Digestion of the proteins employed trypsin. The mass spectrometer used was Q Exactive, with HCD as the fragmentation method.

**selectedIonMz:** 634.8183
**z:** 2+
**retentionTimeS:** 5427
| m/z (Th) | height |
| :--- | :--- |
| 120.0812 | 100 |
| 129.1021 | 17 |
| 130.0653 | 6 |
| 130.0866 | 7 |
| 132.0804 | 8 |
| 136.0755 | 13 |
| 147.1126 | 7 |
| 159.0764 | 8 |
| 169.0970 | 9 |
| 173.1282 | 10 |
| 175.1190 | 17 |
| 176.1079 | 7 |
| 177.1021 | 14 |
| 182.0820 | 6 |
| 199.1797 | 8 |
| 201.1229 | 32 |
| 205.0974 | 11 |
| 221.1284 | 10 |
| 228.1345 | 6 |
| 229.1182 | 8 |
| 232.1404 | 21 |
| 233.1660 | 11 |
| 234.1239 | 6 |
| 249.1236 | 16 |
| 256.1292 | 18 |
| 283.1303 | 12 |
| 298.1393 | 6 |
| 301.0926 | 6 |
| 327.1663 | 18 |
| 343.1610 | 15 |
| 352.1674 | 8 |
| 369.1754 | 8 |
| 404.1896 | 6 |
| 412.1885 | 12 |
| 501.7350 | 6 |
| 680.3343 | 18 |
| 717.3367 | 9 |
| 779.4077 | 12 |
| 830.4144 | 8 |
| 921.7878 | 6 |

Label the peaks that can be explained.
175.1190 is y1 | 232.1404 is y2 | 404.1896 is y4 | 680.3343 is y6 | 779.4077 is y7 | 229.1182 is b2 | 343.1610 is b3 | 201.1229 is a2 | 228.1345 is int IN | 120.0812 is imm F | 136.0755 is imm Y

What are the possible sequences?
DINFVYIGDGR - 0.99